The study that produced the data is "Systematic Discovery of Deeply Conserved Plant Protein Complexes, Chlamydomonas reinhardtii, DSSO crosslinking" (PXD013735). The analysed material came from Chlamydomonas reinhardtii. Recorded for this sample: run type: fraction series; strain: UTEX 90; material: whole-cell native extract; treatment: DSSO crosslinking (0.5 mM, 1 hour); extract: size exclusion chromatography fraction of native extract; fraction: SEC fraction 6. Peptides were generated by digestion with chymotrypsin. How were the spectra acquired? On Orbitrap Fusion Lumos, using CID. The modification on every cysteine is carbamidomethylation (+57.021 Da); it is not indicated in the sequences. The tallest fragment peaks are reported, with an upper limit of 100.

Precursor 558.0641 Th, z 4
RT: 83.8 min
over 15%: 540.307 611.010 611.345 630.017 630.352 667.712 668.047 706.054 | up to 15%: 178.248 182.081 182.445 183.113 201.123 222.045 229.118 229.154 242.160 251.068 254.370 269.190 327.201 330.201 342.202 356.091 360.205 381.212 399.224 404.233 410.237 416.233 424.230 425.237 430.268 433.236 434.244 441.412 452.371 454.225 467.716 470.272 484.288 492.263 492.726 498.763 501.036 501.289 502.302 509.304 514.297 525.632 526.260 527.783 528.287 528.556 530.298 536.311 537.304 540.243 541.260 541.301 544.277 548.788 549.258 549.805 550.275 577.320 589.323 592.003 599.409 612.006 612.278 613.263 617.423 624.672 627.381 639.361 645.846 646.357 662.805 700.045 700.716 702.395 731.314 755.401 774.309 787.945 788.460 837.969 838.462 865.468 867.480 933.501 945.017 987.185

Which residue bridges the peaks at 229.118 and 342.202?
Observed difference: 113.084. Matching residue: leucine or isoleucine (L/I). Residue mass: 113.084.

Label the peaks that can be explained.
502.30 -> y(4); 639.36 -> y(5) +H; 527.78 -> y(9)++; 577.32 -> y(10)++ +V; 645.85 -> y(11)++ +H; 702.40 -> y(12)++ +L; 837.97 -> y(15)++ +TGL; 592.00 -> y(16)+++ +V; 611.01 -> y(17)+++ +G; 630.02 -> y(18)+++ +G; 667.71 -> y(19)+++ +L; 501.04 -> y(19)++++; 706.05 -> y(20)+++ +D; 229.12 -> b(2) +ID; 342.20 -> b(3) +L; 399.22 -> b(4) +G; 700.05 -> b(20)+++; 484.29 -> y(4)-H2O; 381.21 -> b(4)-H2O; 537.30 -> b(6)-H2O; 201.12 -> a(2); 327.20 -> internal LGGV; 501.29 -> y(19)++++ M+1; 528.29 -> y(9)++ M+1; 611.35 -> y(17)+++ M+1; 630.35 -> y(18)+++ M+1; 668.05 -> y(19)+++ M+1

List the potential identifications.
IDLGGVTGLLHVSQISHDRVL (99%)